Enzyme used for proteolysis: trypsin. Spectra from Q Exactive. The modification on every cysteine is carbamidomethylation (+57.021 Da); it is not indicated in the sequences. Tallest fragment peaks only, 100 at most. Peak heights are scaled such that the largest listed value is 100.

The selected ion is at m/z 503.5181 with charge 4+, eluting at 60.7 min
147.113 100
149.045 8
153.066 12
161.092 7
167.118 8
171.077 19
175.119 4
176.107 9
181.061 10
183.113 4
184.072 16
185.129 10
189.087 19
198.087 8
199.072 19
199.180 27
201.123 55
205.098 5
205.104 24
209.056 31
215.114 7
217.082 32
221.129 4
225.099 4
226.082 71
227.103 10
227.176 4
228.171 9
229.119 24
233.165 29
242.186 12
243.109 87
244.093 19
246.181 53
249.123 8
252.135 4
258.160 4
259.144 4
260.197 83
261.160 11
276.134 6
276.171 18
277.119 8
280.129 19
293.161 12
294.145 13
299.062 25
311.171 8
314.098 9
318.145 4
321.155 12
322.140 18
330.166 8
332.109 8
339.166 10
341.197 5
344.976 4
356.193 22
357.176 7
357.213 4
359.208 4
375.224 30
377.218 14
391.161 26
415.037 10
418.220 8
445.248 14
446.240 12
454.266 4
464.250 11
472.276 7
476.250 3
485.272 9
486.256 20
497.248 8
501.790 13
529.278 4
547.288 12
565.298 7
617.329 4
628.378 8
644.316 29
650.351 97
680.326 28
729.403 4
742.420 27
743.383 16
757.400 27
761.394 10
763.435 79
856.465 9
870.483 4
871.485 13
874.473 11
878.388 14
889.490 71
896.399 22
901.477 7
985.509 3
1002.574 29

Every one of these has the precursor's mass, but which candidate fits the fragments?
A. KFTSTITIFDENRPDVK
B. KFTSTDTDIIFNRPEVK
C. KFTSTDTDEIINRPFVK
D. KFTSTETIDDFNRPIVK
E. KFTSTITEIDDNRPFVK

Choice B, KFTSTDTDIIFNRPEVK.

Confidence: 99%
Fragment matches: 147.113 [y1]; 889.490 [y7]; 246.181 [y2]; 375.224 [y3]; 1002.574 [y8]; 680.326 [b6]; 742.420 [y6]; 896.399 [b8]; 276.171 [b2]; 445.248 [y7(2+)]; 377.218 [b3]; 878.388 [b8-H2O]; 871.485 [y7-H2O]; 501.790 [y8(2+)]; 446.240 [b4-H2O]; 547.288 [b5-H2O]; 464.250 [b4]; 761.394 [b13-H2O(2+)]; 314.098 [int(DTD-H2O)]; 228.171 [y2-H2O]; 330.166 [int(TDI)]; 332.109 [int(DTD)]; 628.378 [y5]; 497.248 [int(NRPE)]; 418.220 [int(FNR)]; 565.298 [b5]; 472.276 [y4]; 258.160 [b2-H2O]; 259.144 [b2-NH3]; 454.266 [y4-H2O]; 359.208 [b3-H2O]; 357.213 [y3-H2O]